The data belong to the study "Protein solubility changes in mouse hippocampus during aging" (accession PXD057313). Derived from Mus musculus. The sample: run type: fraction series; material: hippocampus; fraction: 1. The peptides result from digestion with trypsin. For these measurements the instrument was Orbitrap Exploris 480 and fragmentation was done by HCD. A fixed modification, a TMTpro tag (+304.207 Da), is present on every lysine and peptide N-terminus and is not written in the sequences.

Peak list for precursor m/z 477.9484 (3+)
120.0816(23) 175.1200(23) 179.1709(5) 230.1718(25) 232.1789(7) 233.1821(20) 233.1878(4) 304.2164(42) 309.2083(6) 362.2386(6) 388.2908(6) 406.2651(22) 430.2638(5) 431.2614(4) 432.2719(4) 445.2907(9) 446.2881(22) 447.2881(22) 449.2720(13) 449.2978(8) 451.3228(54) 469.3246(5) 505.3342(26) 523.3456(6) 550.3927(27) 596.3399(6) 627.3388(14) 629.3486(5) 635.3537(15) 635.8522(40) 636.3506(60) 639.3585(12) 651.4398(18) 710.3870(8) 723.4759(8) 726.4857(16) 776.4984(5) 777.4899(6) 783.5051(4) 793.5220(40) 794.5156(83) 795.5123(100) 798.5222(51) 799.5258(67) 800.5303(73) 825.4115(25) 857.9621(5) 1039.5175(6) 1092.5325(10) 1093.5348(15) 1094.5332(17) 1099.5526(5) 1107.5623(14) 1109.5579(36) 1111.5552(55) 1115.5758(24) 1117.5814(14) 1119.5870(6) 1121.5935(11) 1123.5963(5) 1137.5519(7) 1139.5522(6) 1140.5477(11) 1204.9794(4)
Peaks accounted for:
m/z 120.0816: imm(F)
m/z 175.1200: y1
m/z 304.2164: y2++
m/z 362.2386: b1
m/z 431.2614: b2-H2O
m/z 449.2720: b2
m/z 596.3399: b3
m/z 710.3870: b4
m/z 825.4115: b5
Sequence: GSFNDKR
Conf.: 90%
Other candidates: n/a
Modifications: only the fixed ones | Calculated monoisotopic mass: 1430.8127 Da | Mass error: +7.4 ppm | Share of listed intensity explained: 11% | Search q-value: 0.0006 | Neutral mass: 1430.823 Da